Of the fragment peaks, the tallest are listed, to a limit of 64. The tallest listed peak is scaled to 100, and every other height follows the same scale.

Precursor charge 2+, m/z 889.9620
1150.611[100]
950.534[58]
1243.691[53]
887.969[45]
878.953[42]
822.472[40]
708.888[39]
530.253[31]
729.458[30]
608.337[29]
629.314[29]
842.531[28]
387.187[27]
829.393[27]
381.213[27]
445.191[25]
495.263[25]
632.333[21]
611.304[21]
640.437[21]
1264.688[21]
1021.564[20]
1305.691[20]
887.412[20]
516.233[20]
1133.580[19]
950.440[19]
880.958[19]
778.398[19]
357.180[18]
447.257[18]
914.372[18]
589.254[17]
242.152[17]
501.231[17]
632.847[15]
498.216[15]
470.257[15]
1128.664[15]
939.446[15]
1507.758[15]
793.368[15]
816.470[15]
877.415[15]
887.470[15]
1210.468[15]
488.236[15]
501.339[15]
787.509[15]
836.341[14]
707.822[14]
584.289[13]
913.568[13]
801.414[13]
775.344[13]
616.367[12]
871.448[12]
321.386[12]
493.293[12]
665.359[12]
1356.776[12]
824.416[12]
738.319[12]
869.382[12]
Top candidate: ATVDEIEAQLTLNSFK [99%]
Formula: C78H127N19O28 | Precursor mass error: -0.2 ppm | Explained intensity: 39% | Bond coverage: 10 of 15 | Observed mass: 1777.909 Da
Marked peaks:
  381.213 y(3)
  387.187 b(4)
  445.191 internal TVDE
  488.236 a(5)
  495.263 y(4)
  498.216 b(5)-H2O
  516.233 b(5)
  608.337 y(5)
  611.304 b(6)-H2O
  629.314 b(6)
  822.472 y(7)
  829.393 b(8)
  880.958 precursor-H2O(2+)
  939.446 b(9)-H2O
  950.534 y(8)
  1021.564 y(9)
  1133.580 y(10)-NH3
  1150.611 y(10)
  1507.758 y(13)

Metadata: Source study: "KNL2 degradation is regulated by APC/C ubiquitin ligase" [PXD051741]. The origin of the sample is Arabidopsis thaliana. The sample: extract: IgG bead affinity purification, in-gel tryptic digest. The peptides result from digestion with trypsin. Run on maXis.